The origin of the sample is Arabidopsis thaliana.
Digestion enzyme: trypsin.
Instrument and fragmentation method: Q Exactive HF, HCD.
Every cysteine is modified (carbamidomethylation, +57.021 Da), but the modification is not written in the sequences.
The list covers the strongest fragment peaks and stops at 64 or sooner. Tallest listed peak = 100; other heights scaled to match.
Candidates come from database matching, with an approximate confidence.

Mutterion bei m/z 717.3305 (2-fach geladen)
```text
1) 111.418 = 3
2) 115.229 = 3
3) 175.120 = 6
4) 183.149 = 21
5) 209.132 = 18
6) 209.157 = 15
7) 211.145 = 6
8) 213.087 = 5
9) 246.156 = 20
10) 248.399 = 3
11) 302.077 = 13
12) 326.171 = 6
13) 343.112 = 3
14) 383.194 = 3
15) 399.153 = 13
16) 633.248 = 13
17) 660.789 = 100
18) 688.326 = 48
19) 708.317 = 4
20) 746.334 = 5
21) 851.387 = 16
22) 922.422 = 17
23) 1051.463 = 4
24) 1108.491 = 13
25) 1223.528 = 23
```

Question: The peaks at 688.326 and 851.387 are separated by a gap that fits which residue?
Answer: Measured gap 163.061 versus residue mass 163.063: a match to tyrosine (Y).

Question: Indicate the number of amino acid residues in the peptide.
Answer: A total of 13 residues.

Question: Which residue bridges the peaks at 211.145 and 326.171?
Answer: It works out to 115.026, which fits asparagine (N) with deamidation (residue mass 115.027).

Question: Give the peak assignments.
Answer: y1 at 175.120 | a2 at 183.149 | b2 at 211.145 | internal-PN[+0.9840] at 213.087 | y2 at 246.156 | b3 at 326.171 | b4 at 383.194 | internal-PN[+0.9840]GE at 399.153 | internal-PN[+0.9840]GEAY at 633.248 | y12(2+) at 660.789 | y6 at 688.326 | parent-H2O(2+) at 708.317 | b7 at 746.334 | y7 at 851.387 | y8 at 922.422 | y9 at 1051.463 | y10 at 1108.491 | y11 at 1223.528

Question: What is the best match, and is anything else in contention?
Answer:
1) LPN[+0.9840]GEAYPSEEAR [99%]

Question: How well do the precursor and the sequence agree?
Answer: Since the calculated m/z is 717.3308, the error works out to -0.4 ppm.

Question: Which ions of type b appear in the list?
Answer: b2, b3, b4 and b7.

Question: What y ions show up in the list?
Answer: y1, y2, y6, y7, y8, y9, y10, y11 and y12.

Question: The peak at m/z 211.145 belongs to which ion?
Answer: m/z 211.145 is b2: the first 2 residues (LP), charge 1+.